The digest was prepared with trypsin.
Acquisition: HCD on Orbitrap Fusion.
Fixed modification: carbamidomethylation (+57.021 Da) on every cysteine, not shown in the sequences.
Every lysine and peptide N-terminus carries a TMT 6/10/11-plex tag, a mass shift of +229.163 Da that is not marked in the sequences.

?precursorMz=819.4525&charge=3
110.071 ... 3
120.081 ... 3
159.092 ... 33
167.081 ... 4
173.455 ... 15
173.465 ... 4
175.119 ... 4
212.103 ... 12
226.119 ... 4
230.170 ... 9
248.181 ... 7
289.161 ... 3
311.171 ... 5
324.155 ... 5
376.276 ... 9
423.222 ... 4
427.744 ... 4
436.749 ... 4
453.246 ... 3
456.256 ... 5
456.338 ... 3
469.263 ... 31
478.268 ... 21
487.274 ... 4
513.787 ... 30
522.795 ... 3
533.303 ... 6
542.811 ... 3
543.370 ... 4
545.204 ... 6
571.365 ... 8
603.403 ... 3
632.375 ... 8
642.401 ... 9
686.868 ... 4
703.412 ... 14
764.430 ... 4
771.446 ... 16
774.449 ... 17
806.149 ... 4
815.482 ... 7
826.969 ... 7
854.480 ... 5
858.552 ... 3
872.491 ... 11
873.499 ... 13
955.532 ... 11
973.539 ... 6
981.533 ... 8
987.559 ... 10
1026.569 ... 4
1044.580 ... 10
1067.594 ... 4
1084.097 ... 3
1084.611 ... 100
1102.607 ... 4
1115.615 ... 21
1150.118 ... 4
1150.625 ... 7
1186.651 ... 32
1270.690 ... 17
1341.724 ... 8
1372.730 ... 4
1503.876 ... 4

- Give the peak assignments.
  175.12: y1 +R, 533.30: y5, 632.38: y6 +V, 703.41: y7 +A, 774.45: y8 +A, 987.56: y10 +NV, 1084.61: y11 +P, 542.81: y11^2, 1270.69: y12 +W, 1341.72: y13 +A, 456.34: b2 +LI, 571.37: b3 +D, 642.40: b4 +A, 771.45: b5 +E, 872.49: b6 +T, 973.54: b7 +T, 1044.58: b8 +A, 1115.62: b9 +A, 1186.65: b10 +A, 1372.73: b11 +W, 1067.59: y11-NH3, 854.48: b6-H2O, 955.53: b7-H2O, 1026.57: b8-H2O, 543.37: a3, 212.10: int. PN, 311.17: int. PNV, 453.25: int. PNVAA, 159.09: imm(W), 230.17: intact tag

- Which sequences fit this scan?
  LIDAETTAAAWPNVAAVSITGR - very high

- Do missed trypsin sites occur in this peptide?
  No site was missed.

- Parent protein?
  Triokinase/FMN cyclase (TKFC, Q3LXA3), residues 326 to 347.